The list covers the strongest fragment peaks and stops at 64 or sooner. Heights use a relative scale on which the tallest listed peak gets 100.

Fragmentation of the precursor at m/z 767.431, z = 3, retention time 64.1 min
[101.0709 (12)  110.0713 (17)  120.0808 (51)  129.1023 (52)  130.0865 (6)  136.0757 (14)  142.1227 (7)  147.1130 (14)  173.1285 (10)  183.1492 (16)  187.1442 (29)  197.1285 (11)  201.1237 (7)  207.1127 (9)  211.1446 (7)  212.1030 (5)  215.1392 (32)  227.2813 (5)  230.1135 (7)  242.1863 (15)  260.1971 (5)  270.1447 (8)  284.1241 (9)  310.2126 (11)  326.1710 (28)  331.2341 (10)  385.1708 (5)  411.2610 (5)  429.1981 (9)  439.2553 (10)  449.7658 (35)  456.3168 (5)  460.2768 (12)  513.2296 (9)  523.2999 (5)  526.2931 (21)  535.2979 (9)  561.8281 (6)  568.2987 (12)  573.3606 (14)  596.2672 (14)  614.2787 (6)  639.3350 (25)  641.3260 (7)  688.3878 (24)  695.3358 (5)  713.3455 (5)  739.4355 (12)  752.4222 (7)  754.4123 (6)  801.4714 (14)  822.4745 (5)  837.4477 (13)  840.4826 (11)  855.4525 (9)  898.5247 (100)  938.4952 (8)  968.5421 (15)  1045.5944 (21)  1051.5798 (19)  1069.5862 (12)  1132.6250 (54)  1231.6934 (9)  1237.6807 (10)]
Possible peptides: {"ITLKPGETQTVSFPIDIEALK": "very high, 99%"}
Elemental formula: C105H174N24O33 | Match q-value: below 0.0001
Interpreted peaks: 101.0709 immonium Q, 120.0808 immonium F, 129.1023 y1-H2O, 130.0865 y1-NH3, 147.1130 y1, 173.1285 internal TV-CO, 183.1492 internal PI-CO, 187.1442 a2, 197.1285 b2-H2O, 201.1237 internal TV, 211.1446 internal PI, 212.1030 internal TQ-H2O, 215.1392 b2, 230.1135 internal TQ, 242.1863 y2-H2O, 260.1971 y2, 284.1241 internal PGE, 310.2126 b3-H2O, 326.1710 internal PID, 331.2341 y3, 385.1708 internal PGET, 429.1981 internal DIEA, 439.2553 internal PIDI, 449.7658 y8²⁺, 456.3168 b4, 460.2768 y4, 513.2296 internal PGETQ, 523.2999 y9²⁺, 526.2931 b10-H2O²⁺, 535.2979 b10²⁺, 568.2987 internal PIDIE, 573.3606 y5, 614.2787 internal PGETQT, 639.3350 internal PIDIEA, 688.3878 y6, 739.4355 b7, 801.4714 y7, 822.4745 b8-H2O, 840.4826 b8, 855.4525 b16-H2O²⁺, 898.5247 y8, 968.5421 b9, 1045.5944 y9, 1051.5798 b10-H2O, 1069.5862 b10, 1132.6250 y10, 1231.6934 y11, 1237.6807 b12-H2O

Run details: Cleaved with trypsin. Note that fragmentation was by HCD.